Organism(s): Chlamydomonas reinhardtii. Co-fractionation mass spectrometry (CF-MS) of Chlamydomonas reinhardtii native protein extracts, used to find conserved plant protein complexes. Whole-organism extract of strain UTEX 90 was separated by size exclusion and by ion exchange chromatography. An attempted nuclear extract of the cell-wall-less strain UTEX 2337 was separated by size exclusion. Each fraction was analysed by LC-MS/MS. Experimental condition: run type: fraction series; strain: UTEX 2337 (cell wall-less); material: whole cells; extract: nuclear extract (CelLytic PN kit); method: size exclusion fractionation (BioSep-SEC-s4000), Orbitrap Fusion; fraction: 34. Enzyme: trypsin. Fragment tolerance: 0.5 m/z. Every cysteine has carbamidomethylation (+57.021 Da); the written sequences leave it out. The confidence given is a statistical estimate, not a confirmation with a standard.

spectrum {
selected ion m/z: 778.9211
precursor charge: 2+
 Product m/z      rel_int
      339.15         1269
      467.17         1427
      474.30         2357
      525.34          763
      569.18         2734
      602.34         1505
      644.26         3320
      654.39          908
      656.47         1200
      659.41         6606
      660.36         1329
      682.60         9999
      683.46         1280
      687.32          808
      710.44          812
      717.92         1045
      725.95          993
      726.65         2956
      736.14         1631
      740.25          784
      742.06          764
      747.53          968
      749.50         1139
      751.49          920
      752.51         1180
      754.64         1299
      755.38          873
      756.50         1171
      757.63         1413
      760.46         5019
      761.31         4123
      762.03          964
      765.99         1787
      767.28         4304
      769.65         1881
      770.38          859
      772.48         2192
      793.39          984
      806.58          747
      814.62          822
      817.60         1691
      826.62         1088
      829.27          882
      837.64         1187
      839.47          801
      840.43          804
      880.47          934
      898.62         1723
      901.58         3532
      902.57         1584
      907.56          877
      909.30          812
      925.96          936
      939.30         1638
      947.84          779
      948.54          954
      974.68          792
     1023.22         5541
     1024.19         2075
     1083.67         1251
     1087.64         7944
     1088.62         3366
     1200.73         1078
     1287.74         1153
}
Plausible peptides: {"VGISIWELGQGLER": "firm"}
Mods: none | Chemical formula: C70H113N19O21 | Monoisotopic mass: 1555.8358 Da | Error: -5.3 ppm | Explained intensity: 34% | Bond coverage: 8 of 13 | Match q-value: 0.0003 | Source protein: Chitinase domain-containing protein 1 (CHLRE_03g200650v5, A8IXP6) | Residues: 396-409 | Species: Chlamydomonas reinhardtii | Precursor neutral mass: 1555.828 Da | Order not shown by the fragments: V1-I3, G11-R14
Fragment ions:
m/z 474.30: y4
m/z 602.34: y5
m/z 644.26: y11++
m/z 656.47: b6
m/z 659.41: y6
m/z 660.36: y6 13C
m/z 772.48: y7
m/z 880.47: b8-H2O
m/z 898.62: b8
m/z 901.58: y8
m/z 902.57: y8 13C
m/z 1083.67: b10
m/z 1087.64: y9
m/z 1088.62: y9 13C
m/z 1200.73: y10
m/z 1287.74: y11